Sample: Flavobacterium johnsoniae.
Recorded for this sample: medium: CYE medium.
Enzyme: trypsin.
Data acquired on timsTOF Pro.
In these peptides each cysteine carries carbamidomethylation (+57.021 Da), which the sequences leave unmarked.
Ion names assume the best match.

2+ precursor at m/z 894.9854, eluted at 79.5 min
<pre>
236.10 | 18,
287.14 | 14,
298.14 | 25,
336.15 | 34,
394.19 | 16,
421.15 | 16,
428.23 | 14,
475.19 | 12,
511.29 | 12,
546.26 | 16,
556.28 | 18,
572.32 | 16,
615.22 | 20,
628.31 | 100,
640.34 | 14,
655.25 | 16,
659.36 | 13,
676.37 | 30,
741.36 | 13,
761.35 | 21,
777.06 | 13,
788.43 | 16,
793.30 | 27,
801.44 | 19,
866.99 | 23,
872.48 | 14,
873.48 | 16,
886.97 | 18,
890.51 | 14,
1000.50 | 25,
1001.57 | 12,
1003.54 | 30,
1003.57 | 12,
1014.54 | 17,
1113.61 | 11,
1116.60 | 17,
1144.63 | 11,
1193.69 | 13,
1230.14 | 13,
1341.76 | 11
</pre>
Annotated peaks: {"628.31": "y6", "1000.50": "y10", "1113.61": "y11", "336.15": "b3", "676.37": "b6", "890.51": "b8", "546.26": "b5-NH3", "872.48": "b8-H2O", "873.48": "b8-NH3", "1144.63": "b11-NH3"}
Top hit: STFLNLLTGTIPPDSGR
Confidence in the match: 90%
Alternative assignments: none in contention
Mods: none
Formula: C79H129N21O26
Mass error: +8.1 ppm
Intensity explained: 35%
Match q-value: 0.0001
Source protein: ATP-binding cassette, subfamily F, uup (SAMN05444388_102577, A0A1M5JKT1)
Position in protein: 352-368
Taxon: Flavobacterium johnsoniae
Neutral mass: 1787.956 Da